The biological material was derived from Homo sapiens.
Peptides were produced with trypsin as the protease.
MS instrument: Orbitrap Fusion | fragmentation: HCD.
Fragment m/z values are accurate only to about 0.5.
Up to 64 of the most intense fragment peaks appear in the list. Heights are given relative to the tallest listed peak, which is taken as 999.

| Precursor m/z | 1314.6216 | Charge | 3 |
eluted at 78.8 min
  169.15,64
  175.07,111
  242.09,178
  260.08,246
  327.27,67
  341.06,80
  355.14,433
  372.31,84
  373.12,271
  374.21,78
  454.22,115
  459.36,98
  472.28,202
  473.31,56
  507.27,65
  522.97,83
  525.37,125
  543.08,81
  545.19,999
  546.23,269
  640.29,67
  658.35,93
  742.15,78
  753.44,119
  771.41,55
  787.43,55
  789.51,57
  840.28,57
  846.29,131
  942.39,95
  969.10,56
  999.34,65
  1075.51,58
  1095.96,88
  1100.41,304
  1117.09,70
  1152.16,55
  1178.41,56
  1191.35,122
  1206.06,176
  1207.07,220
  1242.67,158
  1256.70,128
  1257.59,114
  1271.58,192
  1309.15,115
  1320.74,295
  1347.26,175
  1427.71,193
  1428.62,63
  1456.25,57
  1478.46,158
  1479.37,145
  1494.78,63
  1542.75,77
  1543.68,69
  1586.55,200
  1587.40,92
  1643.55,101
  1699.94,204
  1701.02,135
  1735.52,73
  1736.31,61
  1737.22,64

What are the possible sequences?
{"SATIVADLSETTIQTPDGEERLGGEAHSMVWDPSGER": "98%"}

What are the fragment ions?
175.07	y1
545.19	y5
846.29	y7
942.39	y17(2+)
1100.41	y20(2+)
1206.06	y22(2+)
1320.74	y24(2+)
1427.71	y26(2+)
1478.46	y27(2+)
1542.75	y28(2+)
1586.55	y29(2+)
260.08	b3
373.12	b4
472.28	b5
658.35	b7
771.41	b8
242.09	b3-H2O
355.14	b4-H2O
454.22	b5-H2O
640.29	b7-H2O
753.44	b8-H2O
1256.70	y23(2+) or b36(3+)
374.21	b4 isotope
546.23	y5 isotope

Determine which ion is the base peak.
The peak at m/z 545.19 is assigned to y5, which represents the last 5 residues (PSGER), charge 1+.

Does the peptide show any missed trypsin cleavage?
1, located after R21.

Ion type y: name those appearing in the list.
y1, y5, y7, y17, y20, y22, y24, y26, y27, y28 and y29.

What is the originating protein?
Aladin (AAAS, Q9NRG9), residues 374 to 410.